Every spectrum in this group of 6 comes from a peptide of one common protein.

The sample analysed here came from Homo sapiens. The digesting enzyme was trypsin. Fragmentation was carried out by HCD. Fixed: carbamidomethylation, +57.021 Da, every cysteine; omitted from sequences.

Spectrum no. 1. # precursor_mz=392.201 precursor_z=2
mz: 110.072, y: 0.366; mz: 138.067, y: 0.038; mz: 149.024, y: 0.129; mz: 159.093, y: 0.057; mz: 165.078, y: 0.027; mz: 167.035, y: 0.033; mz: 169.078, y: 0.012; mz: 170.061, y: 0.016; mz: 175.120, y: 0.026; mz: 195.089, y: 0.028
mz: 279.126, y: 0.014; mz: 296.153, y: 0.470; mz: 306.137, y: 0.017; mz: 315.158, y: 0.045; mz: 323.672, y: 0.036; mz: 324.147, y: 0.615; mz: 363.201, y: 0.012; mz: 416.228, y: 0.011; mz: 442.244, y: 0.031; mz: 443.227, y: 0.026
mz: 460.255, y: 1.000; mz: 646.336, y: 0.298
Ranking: {"HWPTSR": "95%"}
Fragment assignments: 110.07 = imm(H), 159.09 = imm(W), 175.12 = y1, 296.15 = a2, 306.14 = b2-H2O, 315.16 = y5-NH3++, 323.67 = y5++, 324.15 = b2, 363.20 = y3, 442.24 = y4-H2O, 443.23 = y4-NH3, 460.26 = y4, 646.34 = y5

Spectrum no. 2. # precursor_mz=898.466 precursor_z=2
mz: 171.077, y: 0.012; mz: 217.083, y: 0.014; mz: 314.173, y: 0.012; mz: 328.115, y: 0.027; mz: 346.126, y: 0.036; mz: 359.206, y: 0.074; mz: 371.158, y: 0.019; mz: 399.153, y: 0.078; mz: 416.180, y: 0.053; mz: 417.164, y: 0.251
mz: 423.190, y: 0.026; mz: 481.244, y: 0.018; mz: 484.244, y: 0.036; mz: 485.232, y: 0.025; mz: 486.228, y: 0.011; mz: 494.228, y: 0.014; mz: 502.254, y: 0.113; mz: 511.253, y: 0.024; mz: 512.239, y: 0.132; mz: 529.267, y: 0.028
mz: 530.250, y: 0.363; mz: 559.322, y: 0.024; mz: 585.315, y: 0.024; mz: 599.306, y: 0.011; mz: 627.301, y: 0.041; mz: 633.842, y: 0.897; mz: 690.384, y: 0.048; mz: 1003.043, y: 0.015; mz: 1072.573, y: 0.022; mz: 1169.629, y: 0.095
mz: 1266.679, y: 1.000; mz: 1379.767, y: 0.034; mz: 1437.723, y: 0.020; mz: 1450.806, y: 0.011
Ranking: {"N[Deamidated]TEALPPPTSLDTVPSR": "99%"}
Fragment assignments: 217.08 = b2, 314.17 = EAL internal, 328.12 = b3-H2O, 346.13 = b3, 359.21 = y3, 399.15 = b4-H2O, 417.16 = b4, 502.25 = a5, 512.24 = b5-H2O, 530.25 = b5, 559.32 = y5, 585.32 = y11++, 599.31 = a6, 627.30 = b6, 633.84 = y12++, 690.38 = y13++, 1072.57 = y10, 1169.63 = y11, 1266.68 = y12, 1379.77 = y13, 1437.72 = b14, 1450.81 = y14

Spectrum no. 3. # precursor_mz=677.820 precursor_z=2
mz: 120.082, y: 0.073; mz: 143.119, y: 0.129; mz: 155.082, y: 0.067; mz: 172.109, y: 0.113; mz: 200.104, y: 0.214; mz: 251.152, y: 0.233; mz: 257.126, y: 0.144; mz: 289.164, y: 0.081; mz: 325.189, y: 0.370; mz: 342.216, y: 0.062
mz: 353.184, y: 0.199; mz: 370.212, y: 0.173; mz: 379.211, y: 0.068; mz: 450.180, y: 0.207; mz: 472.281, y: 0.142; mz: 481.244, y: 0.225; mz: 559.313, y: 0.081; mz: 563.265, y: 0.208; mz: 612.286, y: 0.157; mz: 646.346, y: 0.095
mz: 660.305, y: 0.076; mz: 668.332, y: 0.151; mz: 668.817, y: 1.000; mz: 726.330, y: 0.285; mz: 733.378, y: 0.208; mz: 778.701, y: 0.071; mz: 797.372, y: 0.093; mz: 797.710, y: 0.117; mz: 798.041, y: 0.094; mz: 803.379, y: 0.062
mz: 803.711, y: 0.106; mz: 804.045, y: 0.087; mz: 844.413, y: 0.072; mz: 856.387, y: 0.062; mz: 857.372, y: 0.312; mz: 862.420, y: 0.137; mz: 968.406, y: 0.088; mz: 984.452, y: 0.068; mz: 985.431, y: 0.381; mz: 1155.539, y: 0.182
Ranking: {"QAGIQMYLCN[Deamidated]R": "99%"}
Fragment assignments: 172.11 = a2, 200.10 = b2, 257.13 = b3, 342.22 = a4, 353.18 = b4-NH3, 370.21 = b4, 450.18 = y3, 481.24 = b5-NH3, 563.27 = y4, 612.29 = b6-NH3, 668.82 = precursor-H2O++, 726.33 = y5, 857.37 = y6, 968.41 = y7-NH3, 985.43 = y7, 1155.54 = y9

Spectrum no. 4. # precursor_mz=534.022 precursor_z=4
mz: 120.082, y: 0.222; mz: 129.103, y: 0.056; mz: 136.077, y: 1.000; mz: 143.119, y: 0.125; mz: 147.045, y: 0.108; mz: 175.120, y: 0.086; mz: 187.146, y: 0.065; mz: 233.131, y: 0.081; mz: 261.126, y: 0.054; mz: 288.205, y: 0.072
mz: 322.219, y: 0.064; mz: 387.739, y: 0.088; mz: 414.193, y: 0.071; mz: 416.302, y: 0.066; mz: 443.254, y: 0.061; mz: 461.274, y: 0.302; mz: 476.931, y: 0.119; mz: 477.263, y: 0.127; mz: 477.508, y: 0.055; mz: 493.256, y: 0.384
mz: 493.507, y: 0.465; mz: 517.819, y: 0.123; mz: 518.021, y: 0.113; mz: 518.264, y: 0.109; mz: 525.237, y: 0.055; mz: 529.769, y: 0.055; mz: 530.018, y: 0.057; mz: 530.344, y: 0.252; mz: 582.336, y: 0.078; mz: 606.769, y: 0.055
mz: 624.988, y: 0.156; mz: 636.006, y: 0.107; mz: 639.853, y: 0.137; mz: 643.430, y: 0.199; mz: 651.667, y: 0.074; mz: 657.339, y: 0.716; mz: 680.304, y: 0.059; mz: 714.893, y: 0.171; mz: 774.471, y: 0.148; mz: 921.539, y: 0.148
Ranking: {"YPDKM[Oxidation]GFDEIFMINLKR": "99%"}
Fragment assignments: 120.08 = imm(F), 136.08 = imm(Y), 175.12 = y1, 233.13 = a2, 261.13 = b2, 322.22 = y5++, 387.74 = y6++, 416.30 = y3, 461.27 = y7++, 493.26 = y16++++, 493.51 = y16++++ M+1, 517.82 = y8++, 518.02 = precursor-CH4SO++++, 529.77 = precursor-NH3++++, 530.02 = precursor-NH3++++ M+1, 530.34 = y4, 582.34 = y9++, 606.77 = b10++, 624.99 = y15+++, 639.85 = y10++, 643.43 = y5, 657.34 = y16+++, 680.30 = b11++, 774.47 = y6, 921.54 = y7

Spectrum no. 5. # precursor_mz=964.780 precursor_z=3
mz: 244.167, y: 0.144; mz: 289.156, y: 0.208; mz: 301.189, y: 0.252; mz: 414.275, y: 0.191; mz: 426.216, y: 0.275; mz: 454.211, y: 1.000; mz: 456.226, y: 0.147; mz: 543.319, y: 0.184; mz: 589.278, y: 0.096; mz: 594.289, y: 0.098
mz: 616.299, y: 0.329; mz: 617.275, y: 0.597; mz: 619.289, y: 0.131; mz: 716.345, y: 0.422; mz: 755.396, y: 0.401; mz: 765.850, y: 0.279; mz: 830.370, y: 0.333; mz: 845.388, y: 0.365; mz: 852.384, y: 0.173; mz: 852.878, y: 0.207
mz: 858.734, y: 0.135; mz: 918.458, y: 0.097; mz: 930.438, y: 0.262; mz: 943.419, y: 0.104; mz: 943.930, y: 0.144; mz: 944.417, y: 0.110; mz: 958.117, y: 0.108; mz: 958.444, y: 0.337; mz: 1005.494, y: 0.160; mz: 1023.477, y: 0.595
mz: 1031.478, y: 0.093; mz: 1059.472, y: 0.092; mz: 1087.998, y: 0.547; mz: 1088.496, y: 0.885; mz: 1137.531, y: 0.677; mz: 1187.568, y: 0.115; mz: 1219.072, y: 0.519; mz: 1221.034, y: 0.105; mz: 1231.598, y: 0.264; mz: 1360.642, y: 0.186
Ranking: {"[Acetyl]-LYHYVEWRPMDEPESYPDEIGPK": "99%"}
Fragment assignments: 244.17 = y2, 301.19 = y3, 414.28 = y4, 456.23 = b3, 543.32 = y5, 616.30 = y11++, 619.29 = b4, 755.40 = y7, 852.38 = y15++, 852.88 = y15++ M+1, 858.73 = y21+++, 918.46 = y8, 930.44 = y16++, 944.42 = b14++, 1005.49 = y9, 1023.48 = y17++, 1088.00 = y18++, 1088.50 = y18++ M+1, 1137.53 = y19++, 1219.07 = y20++, 1231.60 = y11, 1360.64 = y12

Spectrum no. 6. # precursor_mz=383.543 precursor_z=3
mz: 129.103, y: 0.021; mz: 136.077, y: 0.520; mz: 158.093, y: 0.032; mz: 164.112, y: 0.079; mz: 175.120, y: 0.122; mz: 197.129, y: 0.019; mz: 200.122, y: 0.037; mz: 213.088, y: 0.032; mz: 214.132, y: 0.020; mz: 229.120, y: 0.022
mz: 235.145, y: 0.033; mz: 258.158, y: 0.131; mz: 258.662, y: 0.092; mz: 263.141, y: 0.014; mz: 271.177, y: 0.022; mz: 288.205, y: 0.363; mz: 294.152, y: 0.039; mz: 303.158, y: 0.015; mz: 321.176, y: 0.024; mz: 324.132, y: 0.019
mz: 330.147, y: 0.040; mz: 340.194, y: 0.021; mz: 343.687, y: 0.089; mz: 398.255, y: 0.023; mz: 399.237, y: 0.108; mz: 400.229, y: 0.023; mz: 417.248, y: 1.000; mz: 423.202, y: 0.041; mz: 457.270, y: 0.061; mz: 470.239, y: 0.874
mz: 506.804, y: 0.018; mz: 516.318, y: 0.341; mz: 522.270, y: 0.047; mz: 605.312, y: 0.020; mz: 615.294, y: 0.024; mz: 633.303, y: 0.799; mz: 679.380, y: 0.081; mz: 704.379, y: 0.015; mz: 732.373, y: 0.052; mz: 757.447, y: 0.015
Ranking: {"RTPDYVQ[Deamidated]IR": "99%"}
Fragment assignments: 136.08 = imm(Y), 158.09 = y1-NH3, 175.12 = y1, 213.09 = PD internal, 229.12 = VQ[Deamidated] internal, 235.15 = YV-CO internal, 258.16 = b2, 258.66 = y4++, 263.14 = YV internal, 271.18 = y2-NH3, 288.21 = y2, 340.19 = y5++, 399.24 = y3-H2O, 417.25 = y3, 470.24 = b4, 516.32 = y4, 605.31 = a5, 615.29 = b5-H2O, 633.30 = b5, 679.38 = y5, 704.38 = a6, 732.37 = b6

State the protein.
Procollagen galactosyltransferase 2 (COLGALT2, Q8IYK4).

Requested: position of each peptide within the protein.
LYHYVEWRPMDEPESYPDEIGPK (112-134), HWPTSR (135-140), RTPDYVQIR (214-222), QAGIQMYLCNR (276-286), YPDKMGFDEIFMINLKR (335-351), NTEALPPPTSLDTVPSR (607-623).

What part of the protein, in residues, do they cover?
83 of 626 residues; coverage 13%.